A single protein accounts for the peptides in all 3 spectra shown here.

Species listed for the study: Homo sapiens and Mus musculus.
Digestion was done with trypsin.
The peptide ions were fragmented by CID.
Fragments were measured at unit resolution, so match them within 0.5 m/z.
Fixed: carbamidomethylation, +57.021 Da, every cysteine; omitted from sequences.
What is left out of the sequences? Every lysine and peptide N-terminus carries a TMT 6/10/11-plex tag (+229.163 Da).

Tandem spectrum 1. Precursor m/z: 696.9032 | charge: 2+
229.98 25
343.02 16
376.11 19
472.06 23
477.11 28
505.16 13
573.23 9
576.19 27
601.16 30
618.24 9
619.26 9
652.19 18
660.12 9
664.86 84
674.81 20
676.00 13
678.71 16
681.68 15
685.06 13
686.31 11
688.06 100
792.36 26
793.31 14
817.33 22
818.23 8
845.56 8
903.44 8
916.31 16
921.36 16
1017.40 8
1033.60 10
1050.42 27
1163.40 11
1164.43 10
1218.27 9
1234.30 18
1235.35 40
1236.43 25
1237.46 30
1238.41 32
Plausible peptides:
- LEESEVTK, 99%
Ion assignments:
229.98 25 unknown
343.02 16 b1
376.11 19 y1
472.06 23 b2
477.11 28 y2
505.16 13 unknown
573.23 9 a3
576.19 27 y3
601.16 30 b3
618.24 9 unknown
619.26 9 unknown
652.19 18 unknown
660.12 9 unknown
664.86 84 unknown
674.81 20 unknown
676.00 13 unknown
678.71 16 unknown
681.68 15 unknown
685.06 13 unknown
686.31 11 unknown
688.06 100 precursor-18(2+)
792.36 26 y5
793.31 14 y5 iso1
817.33 22 b5
818.23 8 b5 iso1
845.56 8 unknown
903.44 8 y6-18
916.31 16 b6
921.36 16 y6
1017.40 8 b7
1033.60 10 unknown
1050.42 27 y7
1163.40 11 unknown
1164.43 10 unknown
1218.27 9 unknown
1234.30 18 unknown
1235.35 40 unknown
1236.43 25 unknown
1237.46 30 unknown
1238.41 32 unknown

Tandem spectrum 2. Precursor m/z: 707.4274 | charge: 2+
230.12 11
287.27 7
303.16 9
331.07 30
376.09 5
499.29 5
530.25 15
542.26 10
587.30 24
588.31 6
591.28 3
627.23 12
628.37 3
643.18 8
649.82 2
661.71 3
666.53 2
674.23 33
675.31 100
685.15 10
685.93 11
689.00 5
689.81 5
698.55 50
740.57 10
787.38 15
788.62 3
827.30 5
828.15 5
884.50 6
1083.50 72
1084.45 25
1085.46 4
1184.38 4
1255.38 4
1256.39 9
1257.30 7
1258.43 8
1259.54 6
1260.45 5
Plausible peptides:
- TPAQLSGPGK, 99%
Ion assignments:
230.12 11 unknown
287.27 7 unknown
303.16 9 a1
331.07 30 b1
376.09 5 y1
499.29 5 b3
530.25 15 y3
542.26 10 y9(2+)
587.30 24 y4
588.31 6 y4 iso1
591.28 3 unknown
627.23 12 b4
628.37 3 b4 iso1
643.18 8 unknown
649.82 2 unknown
661.71 3 unknown
666.53 2 unknown
674.23 33 y5
675.31 100 unknown
685.15 10 unknown
685.93 11 unknown
689.00 5 unknown
689.81 5 unknown
698.55 50 precursor-18(2+)
740.57 10 unknown
787.38 15 y6
788.62 3 unknown
827.30 5 b6
828.15 5 unknown
884.50 6 b7
1083.50 72 y9
1084.45 25 y9 iso1
1085.46 4 unknown
1184.38 4 unknown
1255.38 4 unknown
1256.39 9 unknown
1257.30 7 unknown
1258.43 8 unknown
1259.54 6 unknown
1260.45 5 unknown

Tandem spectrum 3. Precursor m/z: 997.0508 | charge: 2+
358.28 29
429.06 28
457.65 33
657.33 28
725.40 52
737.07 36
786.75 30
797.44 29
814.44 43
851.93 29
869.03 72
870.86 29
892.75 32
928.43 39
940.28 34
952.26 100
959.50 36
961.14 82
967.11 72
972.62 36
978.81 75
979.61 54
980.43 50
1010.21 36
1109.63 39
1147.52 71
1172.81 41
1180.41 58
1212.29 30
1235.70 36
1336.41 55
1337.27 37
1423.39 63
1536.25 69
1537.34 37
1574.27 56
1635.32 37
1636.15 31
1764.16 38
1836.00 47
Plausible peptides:
- QVISGVGISTPQYSTAR, 99%
Ion assignments:
358.28 29 b1
429.06 28 a2
457.65 33 unknown
657.33 28 b4
725.40 52 y6
737.07 36 unknown
786.75 30 unknown
797.44 29 unknown
814.44 43 unknown
851.93 29 unknown
869.03 72 unknown
870.86 29 unknown
892.75 32 unknown
928.43 39 unknown
940.28 34 unknown
952.26 100 unknown
959.50 36 unknown
961.14 82 unknown
967.11 72 unknown
972.62 36 unknown
978.81 75 unknown
979.61 54 unknown
980.43 50 unknown
1010.21 36 y9
1109.63 39 unknown
1147.52 71 unknown
1172.81 41 unknown
1180.41 58 y11
1212.29 30 unknown
1235.70 36 unknown
1336.41 55 y13
1337.27 37 y13 iso1
1423.39 63 y14
1536.25 69 unknown
1537.34 37 unknown
1574.27 56 unknown
1635.32 37 unknown
1636.15 31 unknown
1764.16 38 unknown
1836.00 47 unknown

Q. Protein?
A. Protein piccolo (Pclo, Q9QYX7, Mus musculus).